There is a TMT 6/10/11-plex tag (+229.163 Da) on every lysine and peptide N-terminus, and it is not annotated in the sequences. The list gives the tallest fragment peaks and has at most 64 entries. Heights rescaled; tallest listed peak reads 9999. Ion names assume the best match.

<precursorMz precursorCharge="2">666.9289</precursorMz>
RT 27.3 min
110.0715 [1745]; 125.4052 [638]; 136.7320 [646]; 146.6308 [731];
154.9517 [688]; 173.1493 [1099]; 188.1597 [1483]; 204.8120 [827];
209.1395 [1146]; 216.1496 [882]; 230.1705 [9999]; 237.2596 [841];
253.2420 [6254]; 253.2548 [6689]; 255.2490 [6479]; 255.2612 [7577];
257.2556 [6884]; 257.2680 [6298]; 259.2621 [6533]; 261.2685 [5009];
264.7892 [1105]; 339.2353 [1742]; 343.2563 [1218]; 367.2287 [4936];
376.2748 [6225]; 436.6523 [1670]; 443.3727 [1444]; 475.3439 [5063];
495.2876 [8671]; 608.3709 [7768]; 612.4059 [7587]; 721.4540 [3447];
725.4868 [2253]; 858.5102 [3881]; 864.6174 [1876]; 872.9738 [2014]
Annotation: [(376.2748, "y1"), (475.3439, "y2"), (612.4059, "y3"), (725.4868, "y4"), (367.2287, "b1"), (495.2876, "b2"), (608.3709, "b3"), (721.4540, "b4"), (858.5102, "b5"), (339.2353, "a1"), (110.0715, "immonium H"), (230.1705, "intact tag")]
Peptide call: HQIIHVK (very strong)
Mods: only the fixed ones | Calculated mass: 1331.8443 Da | Intensity explained: 47% | Bonds covered: 6 of 6 | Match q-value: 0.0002 | From protein: Cupin type-1 domain-containing protein (KIW84_032049, A0A9D4XTC5) | Position in protein: 247-253 | Precursor neutral mass: 1331.843 Da | Order not fixed by the main ion series: none

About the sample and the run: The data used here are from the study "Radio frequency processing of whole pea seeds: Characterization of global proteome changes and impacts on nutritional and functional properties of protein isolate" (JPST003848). Sample species: Lathyrus oleraceus subsp. oleraceus. Sample conditions: material: seed protein isolate. Protease: trypsin. These spectra were measured on Q Exactive.